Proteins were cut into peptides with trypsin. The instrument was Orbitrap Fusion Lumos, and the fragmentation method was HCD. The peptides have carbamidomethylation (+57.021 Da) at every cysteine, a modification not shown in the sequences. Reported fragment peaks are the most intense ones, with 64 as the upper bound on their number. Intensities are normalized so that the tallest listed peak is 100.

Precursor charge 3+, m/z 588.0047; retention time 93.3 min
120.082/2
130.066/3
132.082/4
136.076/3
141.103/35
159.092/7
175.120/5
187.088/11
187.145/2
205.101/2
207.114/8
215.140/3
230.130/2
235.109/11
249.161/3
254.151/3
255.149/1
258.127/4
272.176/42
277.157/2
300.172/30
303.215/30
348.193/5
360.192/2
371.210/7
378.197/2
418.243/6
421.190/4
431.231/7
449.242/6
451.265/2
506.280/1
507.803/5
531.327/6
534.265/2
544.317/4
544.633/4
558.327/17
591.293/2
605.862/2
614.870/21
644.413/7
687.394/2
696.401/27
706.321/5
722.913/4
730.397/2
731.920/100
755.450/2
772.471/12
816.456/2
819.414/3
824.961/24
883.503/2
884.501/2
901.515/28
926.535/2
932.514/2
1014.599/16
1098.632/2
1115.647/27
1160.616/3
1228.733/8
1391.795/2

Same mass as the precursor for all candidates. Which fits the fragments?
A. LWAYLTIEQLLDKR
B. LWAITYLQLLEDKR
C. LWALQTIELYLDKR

A
Matched b and y ion counts: 20 for A, 13 for B and 10 for C.

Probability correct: 99%
Identified fragments:
731.920 → y12++
272.176 → a2
300.172 → b2
303.215 → y2
901.515 → y7
1115.647 → y9
696.401 → y11++
824.961 → y13++
614.870 → y10++
558.327 → y9++
1014.599 → y8
772.471 → y6
235.109 → internal AY
207.114 → internal AY-CO
1228.733 → y10
644.413 → y5
371.210 → b3
159.092 → immonium W
531.327 → y4
418.243 → y3
449.242 → internal AYLT
175.120 → y1
507.803 → y8++
348.193 → internal AYL
722.913 → y12-H2O++
421.190 → internal WAY
258.127 → internal WA
215.140 → internal LT
249.161 → internal YL-CO
136.076 → immonium Y
187.145 → internal LT-CO
730.397 → b6-H2O
277.157 → internal YL
230.130 → internal WA-CO
1391.795 → y11
605.862 → y10-H2O++
883.503 → y7-H2O
687.394 → y11-H2O++
755.450 → y6-NH3
451.265 → y7++